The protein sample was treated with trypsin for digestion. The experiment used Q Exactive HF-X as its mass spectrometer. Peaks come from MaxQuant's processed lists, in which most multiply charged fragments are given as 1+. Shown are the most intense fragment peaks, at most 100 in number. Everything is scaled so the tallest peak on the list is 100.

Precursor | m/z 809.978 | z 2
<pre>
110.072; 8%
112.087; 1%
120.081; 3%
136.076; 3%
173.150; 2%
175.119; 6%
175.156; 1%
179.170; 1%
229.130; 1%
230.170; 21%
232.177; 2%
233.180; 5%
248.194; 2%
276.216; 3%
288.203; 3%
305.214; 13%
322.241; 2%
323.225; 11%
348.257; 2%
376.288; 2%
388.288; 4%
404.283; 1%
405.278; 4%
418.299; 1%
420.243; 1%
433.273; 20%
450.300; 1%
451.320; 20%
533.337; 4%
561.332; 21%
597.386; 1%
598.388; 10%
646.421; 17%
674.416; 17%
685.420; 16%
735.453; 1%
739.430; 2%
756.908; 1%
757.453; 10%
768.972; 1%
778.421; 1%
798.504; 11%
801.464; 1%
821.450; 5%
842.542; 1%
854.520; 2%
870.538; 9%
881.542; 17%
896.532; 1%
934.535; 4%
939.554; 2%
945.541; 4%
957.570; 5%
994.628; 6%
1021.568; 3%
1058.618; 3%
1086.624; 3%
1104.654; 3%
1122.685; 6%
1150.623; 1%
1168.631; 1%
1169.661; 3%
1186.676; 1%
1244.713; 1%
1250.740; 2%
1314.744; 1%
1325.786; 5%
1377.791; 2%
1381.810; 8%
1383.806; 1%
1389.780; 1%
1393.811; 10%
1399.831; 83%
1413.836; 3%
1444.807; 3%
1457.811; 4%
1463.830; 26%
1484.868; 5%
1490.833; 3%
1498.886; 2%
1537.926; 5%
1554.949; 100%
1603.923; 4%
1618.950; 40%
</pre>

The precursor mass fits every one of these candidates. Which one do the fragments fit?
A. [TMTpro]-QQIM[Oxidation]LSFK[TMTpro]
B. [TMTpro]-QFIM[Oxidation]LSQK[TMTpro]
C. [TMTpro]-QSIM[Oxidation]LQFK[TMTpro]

A fits best.

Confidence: high, 99%
Peak assignments: immonium F 120.081, whole tag 305.214, a1 405.278, b1 433.273, y1 451.320, a2 533.337, b2 561.332, y2 598.388, a3 646.421, b3 674.416, y3 685.420, b4-CH4SO 757.453, y4 798.504, precursor-NH3++ 801.464, b4 821.450, b5-CH4SO 870.538, y5-CH4SO 881.542, b5 934.535, y5 945.541, b6-CH4SO 957.570, y6-CH4SO 994.628, b6 1021.568, y6 1058.618, y7-CH4SO 1122.685, b7-H2O 1150.623, b7 1168.631, y7-NH3 1169.661, y7 1186.676, precursor 1618.950